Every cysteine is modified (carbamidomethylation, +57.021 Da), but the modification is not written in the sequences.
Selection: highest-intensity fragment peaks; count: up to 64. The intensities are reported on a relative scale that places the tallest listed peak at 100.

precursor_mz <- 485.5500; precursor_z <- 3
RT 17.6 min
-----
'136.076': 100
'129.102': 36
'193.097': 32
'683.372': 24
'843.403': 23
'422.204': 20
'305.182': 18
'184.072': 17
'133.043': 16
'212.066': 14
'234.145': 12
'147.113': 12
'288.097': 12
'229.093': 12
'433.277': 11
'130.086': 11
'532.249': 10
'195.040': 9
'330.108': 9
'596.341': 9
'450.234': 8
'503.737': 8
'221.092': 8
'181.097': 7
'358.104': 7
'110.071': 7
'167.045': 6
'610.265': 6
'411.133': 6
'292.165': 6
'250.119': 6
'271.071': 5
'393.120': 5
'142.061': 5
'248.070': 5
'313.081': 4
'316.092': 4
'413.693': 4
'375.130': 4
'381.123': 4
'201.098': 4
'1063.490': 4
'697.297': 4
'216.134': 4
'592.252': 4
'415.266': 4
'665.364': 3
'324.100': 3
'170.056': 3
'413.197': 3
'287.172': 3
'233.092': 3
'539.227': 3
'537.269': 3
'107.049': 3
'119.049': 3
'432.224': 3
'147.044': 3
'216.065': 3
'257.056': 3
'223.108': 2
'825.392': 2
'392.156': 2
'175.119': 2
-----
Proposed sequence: NNYGYCSYKASK
ID confidence: firm
PTMs: only the fixed ones
Error: -1.0 ppm
Intensity explained: 76%
Cleavages seen: 10 of 11
Fragment assignments:
-----
'136.076': 100 = Y immonium
'129.102': 36 = y1-H2O+
'193.097': 32 = int(YG-CO)
'683.372': 24 = y6+
'843.403': 23 = y7+
'422.204': 20 = y7++
'305.182': 18 = y3+
'184.072': 17 = ?
'133.043': 16 = C(cam) immonium
'212.066': 14 = b2-NH3+
'234.145': 12 = y2+
'147.113': 12 = y1+
'288.097': 12 = ?
'229.093': 12 = b2+
'433.277': 11 = y4+
'130.086': 11 = y1-NH3+
'532.249': 10 = y9++
'195.040': 9 = ?
'330.108': 9 = ?
'596.341': 9 = y5+
'450.234': 8 = int(SYKA)
'503.737': 8 = y8++
'221.092': 8 = int(YG)
'181.097': 7 = ?
'358.104': 7 = ?
'110.071': 7 = ?
'167.045': 6 = ?
'610.265': 6 = ?
'411.133': 6 = int(YCS)
'292.165': 6 = int(YK)
'250.119': 6 = ?
'271.071': 5 = ?
'393.120': 5 = int(YCS-H2O)
'142.061': 5 = ?
'248.070': 5 = int(CS)
'313.081': 4 = ?
'316.092': 4 = ?
'413.693': 4 = y7-NH3++
'375.130': 4 = b3-NH3+
'381.123': 4 = int(GYC)
'201.098': 4 = a2+
'1063.490': 4 = y9+
'697.297': 4 = ?
'216.134': 4 = y2-H2O+
'592.252': 4 = ?
'415.266': 4 = y4-H2O+
'665.364': 3 = y6-H2O+
'324.100': 3 = int(YC)
'170.056': 3 = ?
'413.197': 3 = y7-H2O++
'287.172': 3 = y3-H2O+
'233.092': 3 = ?
'539.227': 3 = int(CSYK)
'537.269': 3 = ?
'107.049': 3 = ?
'119.049': 3 = ?
'432.224': 3 = ?
'147.044': 3 = ?
'216.065': 3 = ?
'257.056': 3 = ?
'223.108': 2 = ?
'825.392': 2 = y7-H2O+
'392.156': 2 = b3+
'175.119': 2 = ?
-----

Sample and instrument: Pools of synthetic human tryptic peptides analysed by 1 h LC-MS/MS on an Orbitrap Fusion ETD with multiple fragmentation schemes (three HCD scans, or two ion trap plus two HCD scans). Conditions of this sample: run type: standard. The method of fragmentation was HCD. Origin: chemical peptide synthesis.